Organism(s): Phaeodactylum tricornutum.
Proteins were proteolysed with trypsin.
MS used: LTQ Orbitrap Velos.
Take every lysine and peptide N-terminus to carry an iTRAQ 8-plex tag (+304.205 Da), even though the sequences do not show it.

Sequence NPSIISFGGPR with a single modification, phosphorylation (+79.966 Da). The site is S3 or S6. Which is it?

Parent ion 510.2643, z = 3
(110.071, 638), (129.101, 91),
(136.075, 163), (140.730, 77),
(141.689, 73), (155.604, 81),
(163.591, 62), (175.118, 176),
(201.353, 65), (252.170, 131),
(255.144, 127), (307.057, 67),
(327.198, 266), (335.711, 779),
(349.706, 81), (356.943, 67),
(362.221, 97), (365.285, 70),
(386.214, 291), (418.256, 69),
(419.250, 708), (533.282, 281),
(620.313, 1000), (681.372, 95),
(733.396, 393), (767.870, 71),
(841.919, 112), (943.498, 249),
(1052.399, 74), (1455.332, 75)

The site turns out to be S3: NPS(+79.97)IISFGGPR. Modification at S3 explains y6 at 620.313 and y7 at 733.396; modification at S6 does not.

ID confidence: firm
Fragment ions:
175.118 → y1
255.144 → y2-NH3
386.214 → y4
419.250 → b1
533.282 → y5
620.313 → y6
733.396 → y7